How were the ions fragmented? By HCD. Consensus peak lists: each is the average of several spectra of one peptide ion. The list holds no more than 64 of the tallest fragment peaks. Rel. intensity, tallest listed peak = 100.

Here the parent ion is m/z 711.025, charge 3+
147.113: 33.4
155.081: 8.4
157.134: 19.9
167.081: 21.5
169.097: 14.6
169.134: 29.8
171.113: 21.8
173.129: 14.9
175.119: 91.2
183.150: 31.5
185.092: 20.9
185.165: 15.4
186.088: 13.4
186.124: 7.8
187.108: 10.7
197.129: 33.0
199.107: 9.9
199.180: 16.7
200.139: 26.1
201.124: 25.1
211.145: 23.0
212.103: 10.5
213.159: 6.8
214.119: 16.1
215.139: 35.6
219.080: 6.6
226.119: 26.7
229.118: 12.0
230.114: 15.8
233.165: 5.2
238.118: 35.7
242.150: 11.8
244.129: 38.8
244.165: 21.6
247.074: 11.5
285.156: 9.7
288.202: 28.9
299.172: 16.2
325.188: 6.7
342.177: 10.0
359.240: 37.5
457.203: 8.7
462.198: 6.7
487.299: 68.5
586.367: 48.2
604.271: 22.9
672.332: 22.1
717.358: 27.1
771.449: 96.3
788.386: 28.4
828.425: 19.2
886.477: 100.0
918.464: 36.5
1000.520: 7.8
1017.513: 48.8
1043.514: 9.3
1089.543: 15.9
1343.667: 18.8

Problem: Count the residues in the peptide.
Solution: A total of 22 residues.

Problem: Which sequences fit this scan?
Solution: AAAGADFIAPSAAMDGQVQAIR
Match probability: 0.99

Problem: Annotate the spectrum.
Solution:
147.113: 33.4 ?
155.081: 8.4 ?
157.134: 19.9 ?
167.081: 21.5 PS-18 internal
169.097: 14.6 AP internal
169.134: 29.8 ?
171.113: 21.8 ?
173.129: 14.9 ?
175.119: 91.2 y_1
183.150: 31.5 ?
185.092: 20.9 PS internal
185.165: 15.4 ?
186.088: 13.4 GQ internal
186.124: 7.8 a_3
187.108: 10.7 ?
197.129: 33.0 ?
199.107: 9.9 ?
199.180: 16.7 ?
200.139: 26.1 ?
201.124: 25.1 ?
211.145: 23.0 ?
212.103: 10.5 SAA-18 internal
213.159: 6.8 ?
214.119: 16.1 b_3
215.139: 35.6 ?
219.080: 6.6 MD-28 internal
226.119: 26.7 ?
229.118: 12.0 ?
230.114: 15.8 SAA internal
233.165: 5.2 ?
238.118: 35.7 ?
242.150: 11.8 ?
244.129: 38.8 ?
244.165: 21.6 ?
247.074: 11.5 MD internal
285.156: 9.7 GQV internal
288.202: 28.9 y_2
299.172: 16.2 VQA internal
325.188: 6.7 ?
342.177: 10.0 b_5
359.240: 37.5 y_3
457.203: 8.7 b_6
462.198: 6.7 ?
487.299: 68.5 y_4
586.367: 48.2 y_5
604.271: 22.9 b_7
672.332: 22.1 y_13^2+
717.358: 27.1 b_8
771.449: 96.3 y_7
788.386: 28.4 b_9
828.425: 19.2 ?
886.477: 100.0 y_8
918.464: 36.5 ?
1000.520: 7.8 ?
1017.513: 48.8 y_9
1043.514: 9.3 b_12
1089.543: 15.9 ?
1343.667: 18.8 y_13

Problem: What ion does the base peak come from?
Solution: The identity of the m/z 886.477 peak is y_8: the last 8 residues (DGQVQAIR), charge 1+.

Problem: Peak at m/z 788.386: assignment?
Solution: The peak at m/z 788.386 is b_9: the first 9 residues (AAAGADFIA), charge 1+.

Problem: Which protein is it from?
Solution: Delta-aminolevulinic acid dehydratase (hemB, P0ACB2), residues 155 to 176.

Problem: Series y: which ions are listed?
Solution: y1, y2, y3, y4, y5, y7, y8, y9 and y13.